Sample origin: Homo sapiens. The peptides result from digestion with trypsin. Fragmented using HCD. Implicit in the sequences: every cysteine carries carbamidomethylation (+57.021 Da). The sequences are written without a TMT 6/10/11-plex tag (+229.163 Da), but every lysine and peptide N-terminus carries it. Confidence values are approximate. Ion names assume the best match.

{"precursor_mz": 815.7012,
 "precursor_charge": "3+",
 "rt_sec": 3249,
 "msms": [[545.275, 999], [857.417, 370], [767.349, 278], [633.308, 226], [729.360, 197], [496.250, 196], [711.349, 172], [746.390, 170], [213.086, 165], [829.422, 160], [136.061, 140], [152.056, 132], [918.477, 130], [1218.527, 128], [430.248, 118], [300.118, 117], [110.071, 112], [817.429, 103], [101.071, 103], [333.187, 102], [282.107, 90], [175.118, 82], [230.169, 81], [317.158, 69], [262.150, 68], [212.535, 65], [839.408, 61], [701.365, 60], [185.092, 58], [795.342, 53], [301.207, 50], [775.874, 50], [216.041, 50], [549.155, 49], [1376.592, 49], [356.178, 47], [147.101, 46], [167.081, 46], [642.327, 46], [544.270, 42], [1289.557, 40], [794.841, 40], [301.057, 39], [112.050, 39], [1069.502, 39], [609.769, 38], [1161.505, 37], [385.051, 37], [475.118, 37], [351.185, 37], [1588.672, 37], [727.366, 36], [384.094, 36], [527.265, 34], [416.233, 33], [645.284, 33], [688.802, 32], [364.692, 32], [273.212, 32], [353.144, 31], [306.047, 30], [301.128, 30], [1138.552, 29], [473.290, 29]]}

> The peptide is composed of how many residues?
It contains 20 residues.

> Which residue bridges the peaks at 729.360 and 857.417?
gap=128.057; residue=glutamine (Q); residue mass=128.059

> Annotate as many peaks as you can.
175.118 [y1 +R]; 262.150 [y2 +S]; 333.187 [y3 +A]; 496.250 [y4 +Y]; 633.308 [y5 +H]; 317.158 [y5 2+]; 746.390 [y6 +L]; 817.429 [y7 +A]; 918.477 [y8 +T]; 1161.505 [y9 +Y[+79.9663]]; 1218.527 [y10 +G]; 609.769 [y10 2+]; 1289.557 [y11 +A]; 645.284 [y11 2+]; 1376.592 [y12 +S]; 688.802 [y12 2+]; 1588.672 [y14 +PD]; 794.841 [y14 2+]; 301.207 [b1 +A]; 430.248 [b2 +E]; 545.275 [b3 +D]; 642.327 [b4 +P]; 729.360 [b5 +S]; 857.417 [b6 +Q]; 1069.502 [b8 +PD]; 364.692 [y6-H2O 2+]; 527.265 [b3-H2O]; 711.349 [b5-H2O]; 839.408 [b6-H2O]; 273.212 [a1]; 701.365 [a5]; 829.422 [a6]; 167.081 [internal PS-H2O]; 185.092 [internal PS]; 213.086 [internal DP]; 282.107 [internal DPS-H2O]; 300.118 [internal DPS]; 301.057 [internal GY[+79.9663]]; 301.128 [internal HY]; 101.071 [Imm-Q]; 110.071 [Imm-H]; 216.041 [Imm-Y(ph)]; 230.169 [whole tag]; 795.342 [y14 2+ isotope]

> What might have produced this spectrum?
1. AEDPSQPDSAGY[+79.9663]TALHYASR (0.99)